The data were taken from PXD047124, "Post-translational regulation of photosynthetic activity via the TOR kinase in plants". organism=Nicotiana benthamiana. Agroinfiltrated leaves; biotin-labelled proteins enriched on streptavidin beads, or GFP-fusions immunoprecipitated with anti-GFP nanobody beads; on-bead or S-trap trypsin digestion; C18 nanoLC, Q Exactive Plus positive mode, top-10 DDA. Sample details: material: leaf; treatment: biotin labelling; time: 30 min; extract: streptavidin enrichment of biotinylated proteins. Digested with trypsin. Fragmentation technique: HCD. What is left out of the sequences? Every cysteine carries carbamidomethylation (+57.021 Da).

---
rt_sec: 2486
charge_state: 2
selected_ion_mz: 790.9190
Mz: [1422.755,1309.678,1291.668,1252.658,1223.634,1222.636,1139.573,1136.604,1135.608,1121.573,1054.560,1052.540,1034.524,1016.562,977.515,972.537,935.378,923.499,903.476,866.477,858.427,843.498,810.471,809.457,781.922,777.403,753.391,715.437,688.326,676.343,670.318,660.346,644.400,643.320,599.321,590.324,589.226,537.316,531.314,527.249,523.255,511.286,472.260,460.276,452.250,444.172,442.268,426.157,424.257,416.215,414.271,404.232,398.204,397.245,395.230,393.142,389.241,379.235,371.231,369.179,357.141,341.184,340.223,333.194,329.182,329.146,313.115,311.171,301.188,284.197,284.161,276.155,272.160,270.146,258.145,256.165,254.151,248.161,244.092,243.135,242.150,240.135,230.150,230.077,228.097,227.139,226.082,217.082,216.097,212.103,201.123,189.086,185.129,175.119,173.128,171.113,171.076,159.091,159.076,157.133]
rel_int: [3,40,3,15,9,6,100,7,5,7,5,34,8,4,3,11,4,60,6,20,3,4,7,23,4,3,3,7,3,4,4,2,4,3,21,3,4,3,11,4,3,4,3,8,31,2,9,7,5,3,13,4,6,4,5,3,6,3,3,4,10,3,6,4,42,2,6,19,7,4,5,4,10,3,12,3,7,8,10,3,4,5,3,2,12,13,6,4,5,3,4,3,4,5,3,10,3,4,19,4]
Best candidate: SALGLSEGGPLFGFTK - confident, 99%
Formula: C73H113N17O22
Error: -0.7 ppm
Bond coverage: 12 of 15
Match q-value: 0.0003
Precursor neutral mass: 1579.823 Da
Order taken from the database: S1-A2, P10-L11, T15-K16
Fragment assignments:
157.133: internal AL-CO
159.076: b2
171.113: internal LG
173.128: internal LS-CO
185.129: internal AL
189.086: internal SE-CO
201.123: internal LS
212.103: internal GGP
217.082: internal SE
226.082: internal EGG-H2O
230.150: y2-H2O
240.135: internal GLS-H2O
242.150: internal ALG
244.092: internal EGG
248.161: y2
254.151: b3-H2O
258.145: internal GLS
272.160: b3
284.197: internal LGL
301.188: a4
311.171: b4-H2O
329.182: b4
371.231: internal LGLS
395.230: y3
414.271: a5
424.257: b5-H2O
442.268: b5
452.250: y4
511.286: b6-H2O
599.321: y5
781.922: precursor-H2O++
809.457: y7
866.477: y8
923.499: y9
1034.524: y10-H2O
1052.540: y10
1121.573: y11-H2O
1139.573: y11
1252.658: y12
1291.668: y13-H2O
1309.678: y13
1422.755: y14